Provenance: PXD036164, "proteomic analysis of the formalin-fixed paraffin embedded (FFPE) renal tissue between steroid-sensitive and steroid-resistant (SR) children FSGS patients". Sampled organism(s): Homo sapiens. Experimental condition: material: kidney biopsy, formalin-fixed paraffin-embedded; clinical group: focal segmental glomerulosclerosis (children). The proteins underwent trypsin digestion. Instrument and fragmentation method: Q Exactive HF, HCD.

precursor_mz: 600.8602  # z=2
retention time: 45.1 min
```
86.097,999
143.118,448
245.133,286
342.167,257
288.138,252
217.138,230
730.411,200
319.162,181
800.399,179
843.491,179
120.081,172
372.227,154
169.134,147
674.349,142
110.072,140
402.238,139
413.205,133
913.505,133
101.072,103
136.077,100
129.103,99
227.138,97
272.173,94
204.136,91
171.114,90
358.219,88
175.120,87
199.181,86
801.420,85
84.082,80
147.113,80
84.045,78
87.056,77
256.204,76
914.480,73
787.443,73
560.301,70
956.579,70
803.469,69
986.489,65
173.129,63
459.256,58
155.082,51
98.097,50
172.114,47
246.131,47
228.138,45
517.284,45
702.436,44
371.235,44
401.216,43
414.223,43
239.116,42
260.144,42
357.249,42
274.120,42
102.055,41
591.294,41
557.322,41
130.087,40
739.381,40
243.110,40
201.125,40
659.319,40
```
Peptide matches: {"MLILGITSPAGK": "99%"}
Mods: none
Elemental formula: C54H97N13O15S
Theoretical neutral mass: 1199.6948 Da
Share of listed intensity explained: 37%
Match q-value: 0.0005
Protein: Phosphoenolpyruvate carboxykinase [GTP], mitochondrial (PCK2, Q16822)
Protein's organism: Homo sapiens
Observed mass: 1199.706 Da
Cleavage: one end was not made by the enzyme
Residues whose order the peaks leave open: M1-L2, G5-I6, P9-A10
Assignments:
84.082: Imm-K-NH3
86.097: Imm-L/I
129.103: y1-H2O
130.087: y1-NH3
147.113: y1
204.136: y2
217.138: a2
245.133: b2
358.219: b3
372.227: y4
459.256: y5
560.301: y6
730.411: y8
843.491: y9
956.579: y10